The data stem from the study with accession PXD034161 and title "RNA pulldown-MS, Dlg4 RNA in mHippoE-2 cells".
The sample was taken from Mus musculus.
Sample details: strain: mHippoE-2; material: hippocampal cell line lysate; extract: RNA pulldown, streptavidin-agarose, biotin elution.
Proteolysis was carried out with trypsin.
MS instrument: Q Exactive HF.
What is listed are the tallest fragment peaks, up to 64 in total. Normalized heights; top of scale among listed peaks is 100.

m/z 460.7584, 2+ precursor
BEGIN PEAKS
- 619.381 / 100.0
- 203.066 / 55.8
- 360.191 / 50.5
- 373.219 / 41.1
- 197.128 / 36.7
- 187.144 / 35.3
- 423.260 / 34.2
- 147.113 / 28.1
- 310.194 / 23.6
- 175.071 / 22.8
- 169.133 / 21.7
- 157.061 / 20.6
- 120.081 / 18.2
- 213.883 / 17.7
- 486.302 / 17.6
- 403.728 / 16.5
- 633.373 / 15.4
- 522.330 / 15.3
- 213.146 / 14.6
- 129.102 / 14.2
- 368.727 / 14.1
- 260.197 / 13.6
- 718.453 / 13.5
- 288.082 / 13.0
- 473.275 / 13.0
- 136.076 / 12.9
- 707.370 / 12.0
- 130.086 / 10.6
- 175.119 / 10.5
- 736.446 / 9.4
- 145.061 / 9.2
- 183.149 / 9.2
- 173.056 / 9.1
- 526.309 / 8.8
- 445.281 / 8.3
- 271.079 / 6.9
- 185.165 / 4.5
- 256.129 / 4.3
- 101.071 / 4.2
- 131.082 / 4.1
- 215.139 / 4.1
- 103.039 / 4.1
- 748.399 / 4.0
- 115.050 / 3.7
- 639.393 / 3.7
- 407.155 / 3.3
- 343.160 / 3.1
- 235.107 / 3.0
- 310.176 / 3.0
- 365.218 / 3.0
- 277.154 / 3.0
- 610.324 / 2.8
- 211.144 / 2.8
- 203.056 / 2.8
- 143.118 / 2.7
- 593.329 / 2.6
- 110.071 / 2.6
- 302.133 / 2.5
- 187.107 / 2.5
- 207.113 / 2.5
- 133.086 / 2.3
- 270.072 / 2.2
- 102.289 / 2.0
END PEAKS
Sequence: SDVPVYLK - near certain, 99%
Calculated monoisotopic mass: 919.5015 Da | Share of listed intensity explained: 48% | Bonds covered: 6 of 7 | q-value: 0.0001 | Protein match: Centrosomal protein of 170 kDa (Cep170, Q6A065) | Order not fixed by the main ion series: S1-D2
Ion assignments: {"147.113": "y1", "260.197": "y2", "423.260": "y3", "522.330": "y4", "619.381": "y5", "310.194": "y5(2+)", "718.453": "y6", "203.066": "b2", "302.133": "b3", "129.102": "y1-18", "130.086": "y1-17", "175.071": "a2", "360.191": "PVY internal", "473.275": "PVYL internal", "136.076": "Imm-Y"}